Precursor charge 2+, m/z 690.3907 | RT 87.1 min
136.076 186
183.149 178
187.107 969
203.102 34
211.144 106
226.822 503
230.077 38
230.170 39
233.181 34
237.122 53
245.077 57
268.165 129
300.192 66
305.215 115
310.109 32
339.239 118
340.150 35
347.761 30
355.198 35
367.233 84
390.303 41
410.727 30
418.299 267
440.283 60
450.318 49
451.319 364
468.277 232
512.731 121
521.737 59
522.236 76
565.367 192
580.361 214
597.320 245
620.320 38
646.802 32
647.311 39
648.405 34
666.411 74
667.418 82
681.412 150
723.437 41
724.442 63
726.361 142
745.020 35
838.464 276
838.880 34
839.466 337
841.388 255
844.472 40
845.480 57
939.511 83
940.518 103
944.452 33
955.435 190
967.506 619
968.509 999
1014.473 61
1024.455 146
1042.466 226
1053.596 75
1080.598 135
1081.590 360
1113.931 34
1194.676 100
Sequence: [TMTpro]-IFTGDEILPA
ID confidence: very strong
Modified residues: a TMTpro tag on the N-terminus | Explained intensity: 30% | Backbone bonds with an ion: 8 of 9 | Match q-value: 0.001 | Residues whose order the peaks leave open: P9-A10
Peak assignments:
136.076 186 unassigned
183.149 178 unassigned
187.107 969 y2+
203.102 34 unassigned
211.144 106 unassigned
226.822 503 unassigned
230.077 38 unassigned
230.170 39 unassigned
233.181 34 unassigned
237.122 53 unassigned
245.077 57 unassigned
268.165 129 unassigned
300.192 66 y3+
305.215 115 intact tag
310.109 32 unassigned
339.239 118 unassigned
340.150 35 unassigned
347.761 30 unassigned
355.198 35 unassigned
367.233 84 unassigned
390.303 41 a1+
410.727 30 unassigned
418.299 267 b1+
440.283 60 unassigned
450.318 49 unassigned
451.319 364 unassigned
468.277 232 unassigned
512.731 121 unassigned
521.737 59 unassigned
522.236 76 unassigned
565.367 192 b2+
580.361 214 unassigned
597.320 245 unassigned
620.320 38 unassigned
646.802 32 unassigned
647.311 39 unassigned
648.405 34 b3-H2O+
666.411 74 b3+
667.418 82 unassigned
681.412 150 unassigned
723.437 41 b4+
724.442 63 unassigned
726.361 142 unassigned
745.020 35 unassigned
838.464 276 b5+
838.880 34 unassigned
839.466 337 unassigned
841.388 255 unassigned
844.472 40 unassigned
845.480 57 unassigned
939.511 83 a6+
940.518 103 unassigned
944.452 33 unassigned
955.435 190 unassigned
967.506 619 b6+
968.509 999 unassigned
1014.473 61 unassigned
1024.455 146 unassigned
1042.466 226 unassigned
1053.596 75 unassigned
1080.598 135 b7+
1081.590 360 unassigned
1113.931 34 unassigned
1194.676 100 unassigned

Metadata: Digested with trypsin. The data come from Orbitrap Fusion Lumos.